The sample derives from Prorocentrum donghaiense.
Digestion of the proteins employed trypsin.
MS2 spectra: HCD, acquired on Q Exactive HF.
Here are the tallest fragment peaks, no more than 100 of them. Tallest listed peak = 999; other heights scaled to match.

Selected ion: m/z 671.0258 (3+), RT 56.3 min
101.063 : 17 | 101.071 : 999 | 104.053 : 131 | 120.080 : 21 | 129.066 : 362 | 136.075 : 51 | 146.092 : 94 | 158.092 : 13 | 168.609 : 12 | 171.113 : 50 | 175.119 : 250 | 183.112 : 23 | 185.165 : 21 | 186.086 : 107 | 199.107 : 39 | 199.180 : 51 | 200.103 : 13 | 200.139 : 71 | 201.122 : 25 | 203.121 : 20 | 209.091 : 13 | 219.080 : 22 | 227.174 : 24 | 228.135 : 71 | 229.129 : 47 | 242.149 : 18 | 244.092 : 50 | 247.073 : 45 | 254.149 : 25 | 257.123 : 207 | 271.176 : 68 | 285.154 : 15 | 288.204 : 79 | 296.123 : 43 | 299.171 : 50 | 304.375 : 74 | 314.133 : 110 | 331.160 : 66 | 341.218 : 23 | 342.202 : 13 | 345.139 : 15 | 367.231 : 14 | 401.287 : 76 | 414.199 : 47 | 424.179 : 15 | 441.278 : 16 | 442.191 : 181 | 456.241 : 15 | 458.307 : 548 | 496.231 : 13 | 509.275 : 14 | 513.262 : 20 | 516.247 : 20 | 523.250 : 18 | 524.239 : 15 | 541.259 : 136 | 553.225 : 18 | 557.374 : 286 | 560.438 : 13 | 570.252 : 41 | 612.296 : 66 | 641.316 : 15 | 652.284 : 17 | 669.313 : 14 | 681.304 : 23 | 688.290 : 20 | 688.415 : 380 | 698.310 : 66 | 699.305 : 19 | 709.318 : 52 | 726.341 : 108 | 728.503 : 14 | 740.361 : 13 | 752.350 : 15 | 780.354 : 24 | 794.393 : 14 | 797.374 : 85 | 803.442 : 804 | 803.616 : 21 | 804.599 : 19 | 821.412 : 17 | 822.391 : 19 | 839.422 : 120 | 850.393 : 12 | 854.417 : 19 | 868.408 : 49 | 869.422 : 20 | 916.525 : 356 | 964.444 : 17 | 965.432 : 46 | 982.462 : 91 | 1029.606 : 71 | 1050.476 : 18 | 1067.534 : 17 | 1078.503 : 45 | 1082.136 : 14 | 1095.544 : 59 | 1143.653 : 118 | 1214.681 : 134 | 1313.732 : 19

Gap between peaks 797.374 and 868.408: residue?
Delta = 71.034; match: alanine (A) (residue mass 71.037).

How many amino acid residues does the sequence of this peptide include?
A total of 19 residues.

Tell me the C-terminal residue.
Arginine (R)

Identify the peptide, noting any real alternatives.
GAQPTDQVANLLDMVGLIR
Confidence: very strong

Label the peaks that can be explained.
101.071 → a(2)
104.053 → imm M
129.066 → b(2)
158.092 → y(1)-NH3
171.113 → internal-VA
175.119 → y(1)
186.086 → internal-AN
199.107 → internal-PT
199.180 → internal-LL-CO
200.103 → internal-AQ
200.139 → internal-QV-CO
219.080 → internal-DM-CO
227.174 → internal-LL
228.135 → internal-QV
229.129 → a(3)
244.092 → internal-DQ
247.073 → internal-DM
257.123 → b(3)
271.176 → y(2)-NH3
285.154 → internal-VAN
288.204 → y(2)
296.123 → internal-PTD-H2O
299.171 → internal-QVA
314.133 → internal-PTD
341.218 → internal-NLL
342.202 → internal-LLD
345.139 → internal-TDQ
401.287 → y(3)
414.199 → internal-DQVA
441.278 → y(4)-NH3
442.191 → internal-QPTD
456.241 → internal-NLLD
458.307 → y(4)
541.259 → internal-PTDQV
553.225 → b(6)-NH3
557.374 → y(5)
570.252 → b(6)
612.296 → internal-PTDQVA
688.415 → y(6)
698.310 → b(7)
780.354 → b(8)-NH3
797.374 → b(8)
803.442 → y(7)
850.393 → b(9)-H2O
868.408 → b(9)
916.525 → y(8)
964.444 → b(10)-H2O
965.432 → b(10)-NH3
982.462 → b(10)
1029.606 → y(9)
1078.503 → b(11)-NH3
1095.544 → b(11)
1143.653 → y(10)
1214.681 → y(11)

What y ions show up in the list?
y1, y2, y3, y4, y5, y6, y7, y8, y9, y10 and y11.

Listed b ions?
b2, b3, b6, b7, b8, b9, b10 and b11.

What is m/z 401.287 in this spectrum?
m/z 401.287 is y(3): the last 3 residues (LIR), charge 1+.